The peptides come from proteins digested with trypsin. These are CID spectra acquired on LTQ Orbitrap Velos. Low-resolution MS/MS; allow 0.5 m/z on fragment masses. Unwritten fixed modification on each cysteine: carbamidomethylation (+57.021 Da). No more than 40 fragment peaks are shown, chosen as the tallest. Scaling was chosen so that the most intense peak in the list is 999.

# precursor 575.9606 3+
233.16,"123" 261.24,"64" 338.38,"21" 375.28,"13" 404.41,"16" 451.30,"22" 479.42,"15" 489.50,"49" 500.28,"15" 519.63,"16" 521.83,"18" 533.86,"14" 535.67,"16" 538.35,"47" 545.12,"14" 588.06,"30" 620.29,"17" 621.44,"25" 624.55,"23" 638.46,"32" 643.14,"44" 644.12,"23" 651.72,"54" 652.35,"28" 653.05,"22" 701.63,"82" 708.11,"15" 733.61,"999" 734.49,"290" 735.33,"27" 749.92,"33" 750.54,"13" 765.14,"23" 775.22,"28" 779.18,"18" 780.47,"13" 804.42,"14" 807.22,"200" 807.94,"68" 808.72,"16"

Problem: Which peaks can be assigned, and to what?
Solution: 338.38 y2 +YR, 451.30 y3 +I, 621.44 y5 +GL, 588.06 y9++, 733.61 y11++ +YQ, 807.22 y12++ +F, 261.24 b2 +IF, 638.46 b10++, 233.16 a2

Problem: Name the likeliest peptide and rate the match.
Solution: IFYQM[Oxidation]YDKGLIYR (prob. 99%)

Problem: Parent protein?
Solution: Isoleucine--tRNA ligase, mitochondrial (IARS2, A0A0B8RZH4), residues 154 to 166.

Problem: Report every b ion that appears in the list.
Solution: b2 and b10.